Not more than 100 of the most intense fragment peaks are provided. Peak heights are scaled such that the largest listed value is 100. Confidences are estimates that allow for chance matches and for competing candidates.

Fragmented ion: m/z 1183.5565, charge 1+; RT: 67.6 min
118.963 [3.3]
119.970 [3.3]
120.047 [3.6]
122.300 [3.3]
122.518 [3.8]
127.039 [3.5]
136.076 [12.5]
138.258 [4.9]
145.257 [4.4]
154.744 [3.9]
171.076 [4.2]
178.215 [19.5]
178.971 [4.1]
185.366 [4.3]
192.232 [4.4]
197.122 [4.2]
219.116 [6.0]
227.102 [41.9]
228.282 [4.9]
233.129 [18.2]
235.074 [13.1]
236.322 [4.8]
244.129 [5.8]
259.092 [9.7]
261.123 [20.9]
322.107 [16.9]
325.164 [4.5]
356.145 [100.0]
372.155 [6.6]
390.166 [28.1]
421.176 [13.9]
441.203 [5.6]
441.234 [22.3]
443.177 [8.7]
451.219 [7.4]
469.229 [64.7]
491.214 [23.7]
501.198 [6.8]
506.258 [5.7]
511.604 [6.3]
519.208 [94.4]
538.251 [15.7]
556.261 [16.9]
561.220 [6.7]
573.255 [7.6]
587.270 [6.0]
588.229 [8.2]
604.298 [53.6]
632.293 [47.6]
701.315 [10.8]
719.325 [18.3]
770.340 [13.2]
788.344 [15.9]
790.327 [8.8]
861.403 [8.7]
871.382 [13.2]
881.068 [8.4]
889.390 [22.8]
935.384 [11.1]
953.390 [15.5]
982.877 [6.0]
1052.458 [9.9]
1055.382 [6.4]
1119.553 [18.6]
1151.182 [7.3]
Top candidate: YPEEISSM(ox)VL - 99%
Modifications: oxidation on M8 | Elemental formula: C52H82N10O19S | Mass error: +1.2 ppm | Bonds covered: 7 of 9 | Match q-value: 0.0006
Fragment matches: imm. Y 136.076 | a2 233.129 | b2 261.123 | int SSM(ox) 322.107 | int PEE 356.145 | b3 390.166 | int SSM(ox)V 421.176 | int PEEI 469.229 | a4 491.214 | b4 519.208 | int PEEIS 556.261 | a5 604.298 | b5 632.293 | b6-18 701.315 | b6 719.325 | b7-18 788.344 | b8-64 889.390 | b8-18 935.384 | b8 953.390 | b9 1052.458 | precursor-64 1119.553

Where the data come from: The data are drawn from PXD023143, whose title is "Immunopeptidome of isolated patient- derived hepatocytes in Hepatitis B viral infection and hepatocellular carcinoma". The sample under study is from Homo sapiens. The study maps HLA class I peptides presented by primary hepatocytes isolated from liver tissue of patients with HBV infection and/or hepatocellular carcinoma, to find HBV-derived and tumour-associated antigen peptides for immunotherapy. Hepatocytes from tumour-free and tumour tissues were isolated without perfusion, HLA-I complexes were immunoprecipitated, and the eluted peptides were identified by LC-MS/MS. Experimental condition: extract: HLA-I bound peptides (immunoprecipitation). Protease digestion: not performed. These are HCD spectra acquired on Orbitrap Fusion Lumos.